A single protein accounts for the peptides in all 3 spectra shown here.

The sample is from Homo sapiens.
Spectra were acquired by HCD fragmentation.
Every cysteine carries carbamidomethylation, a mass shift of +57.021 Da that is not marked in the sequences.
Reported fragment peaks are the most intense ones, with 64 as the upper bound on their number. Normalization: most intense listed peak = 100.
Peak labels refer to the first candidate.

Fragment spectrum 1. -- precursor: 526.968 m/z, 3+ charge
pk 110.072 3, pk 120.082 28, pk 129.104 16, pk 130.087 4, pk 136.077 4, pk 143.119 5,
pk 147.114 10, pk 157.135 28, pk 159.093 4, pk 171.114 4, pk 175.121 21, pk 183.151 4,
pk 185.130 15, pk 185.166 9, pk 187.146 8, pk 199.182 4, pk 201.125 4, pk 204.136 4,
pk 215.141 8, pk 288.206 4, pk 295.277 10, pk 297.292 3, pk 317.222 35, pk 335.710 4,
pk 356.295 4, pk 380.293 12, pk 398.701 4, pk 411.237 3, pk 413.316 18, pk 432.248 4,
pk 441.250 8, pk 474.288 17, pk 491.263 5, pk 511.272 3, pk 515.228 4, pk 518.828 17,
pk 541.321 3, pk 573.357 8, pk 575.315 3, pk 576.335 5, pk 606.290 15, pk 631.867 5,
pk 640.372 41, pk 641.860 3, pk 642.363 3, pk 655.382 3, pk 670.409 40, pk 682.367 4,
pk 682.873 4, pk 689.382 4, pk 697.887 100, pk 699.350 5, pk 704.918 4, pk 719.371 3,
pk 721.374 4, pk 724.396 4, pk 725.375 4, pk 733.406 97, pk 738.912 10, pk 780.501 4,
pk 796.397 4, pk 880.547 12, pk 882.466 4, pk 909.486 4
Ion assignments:
- y1 +R, 175.12
- y2 +I, 288.21
- y3 +W, 474.29
- y4 +V, 573.36
- y5 +P, 670.41
- y5^2+, 335.71
- y7 +PI, 880.55
- y8^2+ +R, 518.83
- y10^2+ +QD, 640.37
- y11^2+ +D, 697.89
- y12^2+ +A, 733.41
- b2 +LA, 185.13
- b6, 699.35
- b7 +P, 796.40
- b7^2+, 398.70
- b8 +I, 909.49
- y10-17^2+, 631.87
- y11-17^2+, 689.38
- y12-18^2+, 724.40
- a2, 157.14
- internal DQDR, 515.23
- Imm-W, 159.09
Peptide call: LADQDRPIPVWIR (confidence 0.99)

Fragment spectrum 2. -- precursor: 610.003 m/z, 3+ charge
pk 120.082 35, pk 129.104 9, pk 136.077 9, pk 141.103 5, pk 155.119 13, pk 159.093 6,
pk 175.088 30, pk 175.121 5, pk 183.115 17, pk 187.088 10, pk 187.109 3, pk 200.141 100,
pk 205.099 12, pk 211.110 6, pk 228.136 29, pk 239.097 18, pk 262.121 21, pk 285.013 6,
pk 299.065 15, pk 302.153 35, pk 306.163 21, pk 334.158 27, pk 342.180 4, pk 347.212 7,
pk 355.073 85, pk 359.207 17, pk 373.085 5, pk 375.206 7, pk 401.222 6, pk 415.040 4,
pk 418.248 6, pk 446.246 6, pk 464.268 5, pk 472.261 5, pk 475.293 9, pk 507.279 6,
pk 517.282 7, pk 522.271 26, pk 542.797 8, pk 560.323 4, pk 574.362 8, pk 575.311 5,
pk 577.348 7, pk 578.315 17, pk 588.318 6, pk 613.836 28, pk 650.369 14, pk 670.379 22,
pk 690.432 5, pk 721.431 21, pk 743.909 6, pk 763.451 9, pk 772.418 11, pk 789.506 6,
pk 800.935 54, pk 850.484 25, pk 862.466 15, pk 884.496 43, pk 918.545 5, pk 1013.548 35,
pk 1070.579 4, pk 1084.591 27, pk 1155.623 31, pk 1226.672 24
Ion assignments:
- y1 +R, 175.12
- y3 +PS, 359.21
- y4 +Y, 522.27
- y5 +K, 650.37
- y6 +L, 763.45
- y7 +S, 850.48
- y8 +Y, 1013.55
- y8^2+, 507.28
- y9 +A, 1084.59
- y9^2+, 542.80
- y10 +A, 1155.62
- y10^2+, 578.32
- y11 +A, 1226.67
- y11^2+, 613.84
- y12^2+ +L, 670.38
- y13^2+ +F, 743.91
- y14^2+ +G, 772.42
- y15^2+ +G, 800.94
- b2 +NL, 228.14
- b4 +GG, 342.18
- b2-17, 211.11
- a2, 200.14
- internal GF, 205.10
- internal GGF, 262.12
- internal LGGF, 375.21
- Imm-F, 120.08
- Imm-Y, 136.08
Peptide call: NLGGFLAAAYSLKYPSR (confidence 0.99)

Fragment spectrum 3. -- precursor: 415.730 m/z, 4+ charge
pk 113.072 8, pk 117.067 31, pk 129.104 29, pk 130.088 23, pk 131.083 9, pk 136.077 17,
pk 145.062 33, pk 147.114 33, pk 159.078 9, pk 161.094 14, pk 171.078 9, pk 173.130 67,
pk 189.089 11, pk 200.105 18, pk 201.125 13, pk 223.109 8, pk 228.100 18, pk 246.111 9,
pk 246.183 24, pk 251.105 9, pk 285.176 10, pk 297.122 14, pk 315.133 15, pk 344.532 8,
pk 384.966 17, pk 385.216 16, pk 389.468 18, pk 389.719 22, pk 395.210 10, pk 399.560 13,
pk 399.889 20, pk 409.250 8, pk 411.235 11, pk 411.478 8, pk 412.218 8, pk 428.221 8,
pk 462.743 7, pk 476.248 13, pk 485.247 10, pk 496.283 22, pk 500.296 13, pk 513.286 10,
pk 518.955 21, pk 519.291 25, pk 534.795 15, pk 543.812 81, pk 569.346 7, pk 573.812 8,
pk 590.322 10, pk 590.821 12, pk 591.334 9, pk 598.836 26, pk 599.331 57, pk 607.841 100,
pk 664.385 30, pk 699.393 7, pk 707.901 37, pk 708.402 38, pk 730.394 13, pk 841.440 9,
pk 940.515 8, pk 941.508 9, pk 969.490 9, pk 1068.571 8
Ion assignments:
- y1 +K, 147.11
- y2 +V, 246.18
- y3 +Y, 409.25
- y4 +S, 496.28
- y6 +PH, 730.39
- y8^2+ +LR, 500.30
- y9^2+ +S, 543.81
- y10^2+ +Q, 607.84
- y11^2+ +I, 664.39
- y12^2+ +S, 707.90
- b2 +SG, 145.06
- b3 +T, 246.11
- y1-18, 129.10
- y1-17, 130.09
- y10-18^2+, 598.84
- y10-17^2+, 599.33
- y12-17^2+, 699.39
- b3-18, 228.10
- b4-18, 315.13
- b5-18, 428.22
- b11-18^2+, 573.81
- a2, 117.07
- internal GT-28, 131.08
- internal GT, 159.08
- internal TS-28, 161.09
- internal TS-18, 171.08
- internal SI-28, 173.13
- internal TS, 189.09
- internal SI, 201.13
- internal SY-28, 223.11
- internal SY, 251.11
- Imm-Y, 136.08
- y12^2+ isotope, 708.40
Peptide call: SGTSIQSLRPHSYVK (confidence 0.99)

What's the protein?
1-acylglycerol-3-phosphate O-acyltransferase ABHD5 (ABHD5, Q8WTS1).

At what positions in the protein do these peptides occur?
NLGGFLAAAYSLKYPSR (153-169), LADQDRPIPVWIR (187-199), SGTSIQSLRPHSYVK (304-318).

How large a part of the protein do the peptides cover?
The covered part amounts to 45 of 349 residues (13%).